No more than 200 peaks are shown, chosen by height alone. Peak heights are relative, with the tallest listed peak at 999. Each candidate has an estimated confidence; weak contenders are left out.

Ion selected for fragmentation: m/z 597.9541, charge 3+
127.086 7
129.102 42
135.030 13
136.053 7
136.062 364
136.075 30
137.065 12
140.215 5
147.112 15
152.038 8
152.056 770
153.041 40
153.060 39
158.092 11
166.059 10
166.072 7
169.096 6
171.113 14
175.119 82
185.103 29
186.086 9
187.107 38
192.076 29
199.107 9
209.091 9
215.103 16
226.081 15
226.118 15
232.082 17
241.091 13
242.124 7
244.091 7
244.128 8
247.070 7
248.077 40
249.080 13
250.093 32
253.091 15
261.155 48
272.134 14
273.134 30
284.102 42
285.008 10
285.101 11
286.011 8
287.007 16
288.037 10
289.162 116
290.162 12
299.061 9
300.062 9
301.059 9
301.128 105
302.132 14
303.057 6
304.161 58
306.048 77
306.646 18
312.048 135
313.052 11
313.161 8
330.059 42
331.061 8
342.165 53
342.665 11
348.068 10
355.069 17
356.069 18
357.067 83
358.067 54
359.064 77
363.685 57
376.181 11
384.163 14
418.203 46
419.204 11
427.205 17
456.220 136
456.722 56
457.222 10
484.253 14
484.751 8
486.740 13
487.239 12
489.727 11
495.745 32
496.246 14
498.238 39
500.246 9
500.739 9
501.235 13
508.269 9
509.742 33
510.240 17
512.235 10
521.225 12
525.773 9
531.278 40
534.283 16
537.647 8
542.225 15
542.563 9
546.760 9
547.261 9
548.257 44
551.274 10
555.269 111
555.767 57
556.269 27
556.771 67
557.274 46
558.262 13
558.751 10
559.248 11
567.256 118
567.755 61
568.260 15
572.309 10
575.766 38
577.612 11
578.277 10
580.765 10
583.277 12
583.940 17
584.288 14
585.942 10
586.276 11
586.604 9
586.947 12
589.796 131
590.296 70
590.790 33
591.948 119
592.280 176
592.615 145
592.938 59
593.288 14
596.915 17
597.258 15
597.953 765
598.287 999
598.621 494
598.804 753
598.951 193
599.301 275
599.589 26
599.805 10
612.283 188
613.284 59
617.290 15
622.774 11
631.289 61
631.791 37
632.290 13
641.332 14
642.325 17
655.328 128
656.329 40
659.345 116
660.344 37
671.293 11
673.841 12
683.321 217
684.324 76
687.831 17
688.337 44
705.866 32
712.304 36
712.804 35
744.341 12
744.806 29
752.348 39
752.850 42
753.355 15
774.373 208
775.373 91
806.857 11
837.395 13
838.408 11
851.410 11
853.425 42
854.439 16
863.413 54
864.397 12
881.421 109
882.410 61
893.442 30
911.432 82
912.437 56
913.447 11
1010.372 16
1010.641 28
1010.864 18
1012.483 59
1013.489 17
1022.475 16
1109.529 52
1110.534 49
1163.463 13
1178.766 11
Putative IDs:
* (fo)-RQGGANAPTHDQIENR: likely
Neutral mass: 1790.840 Da
Explained peaks:
y1	175.119
y2	289.162
y3	418.203
y5	659.345
y6	774.373
y7	911.432
y7++	456.220
y8	1012.483
y9	1109.529
y9++	555.269
y10++	590.790
b1	185.103
b2	313.161
b4	427.205
b5	498.238
b6	612.283
b6++	306.646
b7	683.321
b7++	342.165
b9	881.421
b10++	509.742
b11++	567.256
b12++	631.289
b13++	687.831
b14++	752.348
y1-NH3	158.092
y2-NH3	272.134
y5-H2O	641.332
y5-NH3	642.325
y9-NH3++	546.760
b9-H2O	863.413
b9-NH3	864.397
b10-H2O++	500.739
b10-NH3++	501.235
b12-NH3++	622.774
a6	584.288
a7	655.328
a9	853.425
prec-H2O+++	591.948
prec-NH3+++	592.280
prec+++	597.953
int. AP	169.096
int. PT-CO	171.113
int. QG	186.086
int. PT	199.107
int. DQ	244.091
int. HD	253.091
y2 isotope	290.162
b7++ isotope	342.665
y3 isotope	419.204
y7++ isotope	456.722
y7++ 2nd isotope	457.222
b10++ isotope	510.240
y9-NH3++ isotope	547.261
y9++ isotope	555.767
y9++ 2nd isotope	556.269
b11++ isotope	567.755
b11++ 2nd isotope	568.260
prec-NH3+++ isotope	592.615
prec+++ isotope	598.287
prec+++ 2nd isotope	598.621
prec+++ 3rd isotope	598.951
b6 isotope	613.284
b12++ isotope	631.791
b12++ 2nd isotope	632.290
a7 isotope	656.329
y5 isotope	660.344
b7 isotope	684.324
b14++ isotope	752.850
b14++ 2nd isotope	753.355
y6 isotope	775.373
y7 isotope	912.437
y7 2nd isotope	913.447
y8 isotope	1013.489
y9 isotope	1110.534

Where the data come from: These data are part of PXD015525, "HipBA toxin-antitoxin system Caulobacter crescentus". Source organism: Caulobacter vibrioides NA1000. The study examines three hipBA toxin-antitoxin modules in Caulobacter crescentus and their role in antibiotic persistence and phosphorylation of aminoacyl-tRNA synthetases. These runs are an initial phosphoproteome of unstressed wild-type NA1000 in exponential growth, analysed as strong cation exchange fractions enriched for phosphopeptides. The sample was digested using trypsin. Acquisition details: instrument Q Exactive, fragmentation HCD.